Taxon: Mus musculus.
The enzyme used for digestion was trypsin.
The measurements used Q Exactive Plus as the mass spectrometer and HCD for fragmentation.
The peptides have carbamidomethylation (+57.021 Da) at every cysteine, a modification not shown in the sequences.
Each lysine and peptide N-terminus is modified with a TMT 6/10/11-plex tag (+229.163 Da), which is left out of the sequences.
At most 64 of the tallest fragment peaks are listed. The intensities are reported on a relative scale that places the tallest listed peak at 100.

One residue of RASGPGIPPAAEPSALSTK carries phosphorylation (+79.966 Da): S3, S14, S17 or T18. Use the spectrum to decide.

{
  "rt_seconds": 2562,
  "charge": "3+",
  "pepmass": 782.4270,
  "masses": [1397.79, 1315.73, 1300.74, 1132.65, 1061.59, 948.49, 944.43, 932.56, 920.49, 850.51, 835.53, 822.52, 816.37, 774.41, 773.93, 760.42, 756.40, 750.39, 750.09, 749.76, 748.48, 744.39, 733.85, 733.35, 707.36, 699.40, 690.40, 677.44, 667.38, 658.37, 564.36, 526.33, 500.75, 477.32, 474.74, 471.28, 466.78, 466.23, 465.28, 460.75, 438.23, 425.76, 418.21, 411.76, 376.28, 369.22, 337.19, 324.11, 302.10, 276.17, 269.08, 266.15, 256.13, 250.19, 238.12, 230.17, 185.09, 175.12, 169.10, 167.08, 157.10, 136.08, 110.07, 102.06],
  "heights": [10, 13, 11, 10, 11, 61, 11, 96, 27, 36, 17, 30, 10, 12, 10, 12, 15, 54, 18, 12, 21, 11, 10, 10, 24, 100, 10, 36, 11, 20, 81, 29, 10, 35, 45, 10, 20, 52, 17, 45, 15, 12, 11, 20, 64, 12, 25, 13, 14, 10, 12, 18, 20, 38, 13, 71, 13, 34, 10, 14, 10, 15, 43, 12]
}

The site that agrees with y12²⁺ at 699.40, y7 at 932.56 and b7 at 948.49 is S3 and not S14. On the basis of y3 at 564.36, y12²⁺ at 699.40 and y7 at 932.56, the site that fits is S3, not S17. Localization to S3 is in line with y3 at 564.36, y12²⁺ at 699.40 and y7 at 932.56; localization to T18 is not. RAS(ph)GPGIPPAAEPSALSTK, modified at S3.

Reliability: high, 99%
Assigned peaks: y12²⁺ (699.40), y7 (932.56), y3 (564.36), intact tag (230.17), y1 (376.28), b7 (948.49), b7-NH3²⁺ (466.23), b7²⁺ (474.74), y4 (677.44), b7-H3PO4 (850.51), y2 (477.32), b3-H3PO4 (526.33), a7 (920.49), int PPAA (337.19), b12²⁺ (707.36), y5 (748.48), y7²⁺ (466.78), b12-H3PO4²⁺ (658.37), int PSA (256.13), int PPA (266.15), int PS-H2O (167.08), b12-H3PO4 (1315.73), int PSA-H2O (238.12), int PS (185.09), b7-H3PO4²⁺ (425.76), p-H3PO4³⁺ (749.76), imm E (102.06), b6-H3PO4²⁺ (369.22), b6²⁺ (418.21), y11 (1300.74), y8 (1061.59), y9 (1132.65), y12-H2O²⁺ (690.40), y12 (1397.79), int PA (169.10), int PS-CO (157.10)